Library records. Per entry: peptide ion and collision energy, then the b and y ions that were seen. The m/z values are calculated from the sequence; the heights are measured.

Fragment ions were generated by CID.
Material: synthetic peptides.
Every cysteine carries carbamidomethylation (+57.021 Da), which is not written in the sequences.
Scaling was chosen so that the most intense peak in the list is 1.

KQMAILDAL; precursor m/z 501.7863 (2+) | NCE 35
203.139,0.122 = y2
230.123,0.002 = b4²⁺
257.161,0.012 = b2
318.166,0.216 = y3
343.207,0.027 = b6²⁺
388.201,0.085 = b3
400.720,0.124 = b7²⁺
431.250,0.706 = y4
436.239,0.937 = b8²⁺
459.238,0.142 = b4
544.334,0.117 = y5
572.323,1.000 = b5
615.371,0.073 = y6
685.407,0.518 = b6
746.412,0.038 = y7
800.433,0.354 = b7
871.471,0.703 = b8
874.470,0.003 = y8

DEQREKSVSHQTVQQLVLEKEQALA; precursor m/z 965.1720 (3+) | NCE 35
330.190,0.004 = y6²⁺
373.135,0.008 = b3
402.235,0.008 = y4
437.207,0.012 = b7²⁺
451.253,0.008 = y8²⁺
529.237,0.025 = b4
530.257,0.009 = b9²⁺
531.277,0.026 = y5
557.329,0.009 = y10²⁺
598.786,0.067 = b10²⁺
621.359,0.008 = y11²⁺
658.279,0.045 = b5
659.372,0.122 = y6
662.816,0.181 = b11²⁺
685.388,0.025 = y12²⁺
713.339,0.114 = b12²⁺
762.874,0.339 = b13²⁺
785.446,0.030 = y14²⁺
786.374,0.081 = b6
788.415,0.142 = y7
826.903,0.442 = b14²⁺
849.475,0.050 = y15²⁺
873.406,0.053 = b7
890.932,0.234 = b15²⁺
901.499,0.243 = y8
918.005,0.081 = y16²⁺
947.474,0.656 = b16²⁺
972.474,0.065 = b8
997.008,1.000 = b17²⁺
1000.567,0.101 = y9
1011.055,0.027 = y18²⁺
1053.551,0.561 = b18²⁺
1054.571,0.161 = y19²⁺
1059.506,0.036 = b9
1113.651,0.056 = y10
1118.072,0.849 = b19²⁺
1118.618,0.849 = y20²⁺
1182.119,0.174 = b20²⁺
1183.140,0.036 = y21²⁺
1196.565,0.048 = b10
1241.710,0.067 = y11
1246.641,0.138 = b21²⁺
1261.190,0.019 = y22²⁺
1310.670,0.079 = b22²⁺
1324.624,0.029 = b11
1346.188,0.059 = b23²⁺
1369.769,0.073 = y12
1389.741,0.003 = y24²⁺
1402.730,0.004 = b24²⁺
1425.672,0.010 = b12
1468.837,0.016 = y13
1524.740,0.020 = b13
1569.885,0.037 = y14
1652.799,0.002 = b14
1697.943,0.008 = y15
1835.002,0.001 = y16
1893.941,0.001 = b16

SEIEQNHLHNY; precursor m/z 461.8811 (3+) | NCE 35
182.081,0.020 = y1
217.082,0.110 = b2
217.095,0.110 = y3²⁺
296.124,0.009 = y2
330.166,0.010 = b3
342.167,0.002 = y5²⁺
399.188,0.004 = y6²⁺
419.688,0.001 = b7²⁺
433.183,0.006 = y3
463.217,0.001 = y7²⁺
476.230,0.001 = b8²⁺
527.739,0.076 = y8²⁺
544.760,0.009 = b9²⁺
546.267,0.005 = y4
584.281,1.000 = y9²⁺
587.267,0.002 = b5
601.781,0.010 = b10²⁺
648.802,0.022 = y10²⁺
683.326,0.002 = y5
701.310,0.001 = b6
797.369,0.001 = y6
838.369,0.001 = b7
925.427,0.001 = y7

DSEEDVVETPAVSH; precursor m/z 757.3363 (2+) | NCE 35
243.109,0.044 = y2
332.109,0.021 = b3
342.177,0.038 = y3
413.214,0.026 = y4
420.217,0.003 = y8²⁺
461.151,0.059 = b4
510.267,0.604 = y5
527.264,0.006 = y10²⁺
576.178,0.111 = b5
611.315,0.643 = y6
656.307,0.035 = y12²⁺
675.247,0.651 = b6
699.823,0.057 = y13²⁺
740.357,0.779 = y7
774.315,0.433 = b7
839.426,1.000 = y8
903.358,0.437 = b8
938.494,0.136 = y9
1004.405,0.471 = b9
1053.521,0.126 = y10
1101.458,0.010 = b10
1172.495,0.026 = b11
1182.564,0.050 = y11
1271.564,0.080 = b12
1311.606,0.003 = y12
1358.596,0.024 = b13
1398.638,0.001 = y13

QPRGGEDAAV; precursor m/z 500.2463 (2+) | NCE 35
189.123,0.030 = y2
226.119,0.359 = b2
260.160,0.003 = y3
313.156,0.063 = b6²⁺
375.187,0.006 = y4
382.220,0.005 = b3
387.691,0.010 = y8²⁺
406.188,0.026 = b8²⁺
436.217,0.002 = y9²⁺
439.241,0.008 = b4
441.707,0.292 = b9²⁺
561.251,0.006 = y6
618.273,0.002 = y7
625.305,0.001 = b6
740.332,0.006 = b7
774.374,1.000 = y8
811.369,0.014 = b8
882.406,0.015 = b9

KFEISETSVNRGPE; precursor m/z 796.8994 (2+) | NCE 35
245.113,0.025 = y2
276.171,0.044 = b2
302.135,0.038 = y3
405.213,0.052 = b3
418.213,0.018 = b7²⁺
430.217,0.040 = y8²⁺
458.236,0.081 = y4
511.264,0.016 = b9²⁺
518.297,0.154 = b4
538.254,0.038 = y10²⁺
568.285,0.035 = b10²⁺
572.279,0.309 = y5
605.329,0.076 = b5
646.336,0.245 = b11²⁺
671.347,0.197 = y6
674.846,0.138 = b12²⁺
723.373,0.274 = b13²⁺
732.852,0.298 = y13²⁺
734.372,0.320 = b6
758.379,0.363 = y7
835.420,0.117 = b7
859.427,0.608 = y8
922.452,0.093 = b8
988.469,0.326 = y9
1021.520,0.208 = b9
1075.501,1.000 = y10
1135.563,0.074 = b10
1188.585,0.408 = y11
1291.664,0.113 = b11
1317.628,0.405 = y12
1348.686,0.066 = b12
1445.738,0.001 = b13
1464.697,0.281 = y13

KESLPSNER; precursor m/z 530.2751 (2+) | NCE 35
175.119,0.076 = y1
253.122,0.003 = y4²⁺
258.145,0.155 = b2
278.160,0.001 = b5²⁺
301.648,0.034 = y5²⁺
304.162,0.024 = y2
345.177,0.029 = b3
358.190,0.011 = y6²⁺
378.698,0.009 = b7²⁺
418.204,0.010 = y3
443.219,0.005 = b8²⁺
458.261,0.211 = b4
466.228,0.010 = y8²⁺
505.237,0.033 = y4
555.314,0.007 = b5
602.289,1.000 = y5
642.346,0.002 = b6
715.373,0.114 = y6
756.389,0.007 = b7
802.405,0.603 = y7
885.431,0.147 = b8
931.448,0.608 = y8

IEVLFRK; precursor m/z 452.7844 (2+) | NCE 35
147.113,0.017 = y1
243.134,0.568 = b2
282.187,0.008 = y4²⁺
303.214,0.047 = y2
331.721,0.251 = y5²⁺
342.202,0.176 = b3
379.732,0.019 = b6²⁺
396.242,0.173 = y6²⁺
563.366,0.409 = y4
602.355,0.005 = b5
662.435,1.000 = y5
758.456,0.075 = b6
791.477,0.088 = y6

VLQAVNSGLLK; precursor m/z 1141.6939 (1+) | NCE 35
341.218,0.077 = b3
412.255,0.141 = b4
430.302,0.119 = y4
511.324,0.181 = b5
517.334,0.443 = y5
625.367,0.113 = b6
631.377,1.000 = y6
712.399,0.147 = b7
730.446,0.336 = y7
769.420,0.164 = b8
801.483,0.420 = y8
882.504,0.518 = b9
929.541,0.215 = y9
995.588,0.342 = b10
1042.625,0.052 = y10

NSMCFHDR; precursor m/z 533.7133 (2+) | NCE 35
175.119,0.177 = y1
202.082,0.100 = b2
290.146,0.323 = y2
333.123,0.260 = b3
367.656,0.106 = y5²⁺
389.144,0.014 = b6²⁺
427.205,0.492 = y3
433.176,0.628 = y6²⁺
476.692,0.711 = y7²⁺
493.153,0.146 = b4
574.273,0.472 = y4
640.222,0.047 = b5
734.304,1.000 = y5
777.281,0.208 = b6
865.344,0.445 = y6
892.308,0.288 = b7
952.376,0.034 = y7

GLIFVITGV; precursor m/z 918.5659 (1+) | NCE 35
276.155,0.004 = y3
284.197,0.010 = b3
389.239,0.037 = y4
431.265,0.132 = b4
488.308,0.197 = y5
530.334,0.272 = b5
635.376,0.040 = y6
643.418,0.688 = b6
744.465,0.735 = b7
748.460,0.015 = y7
801.487,1.000 = b8
861.544,0.107 = y8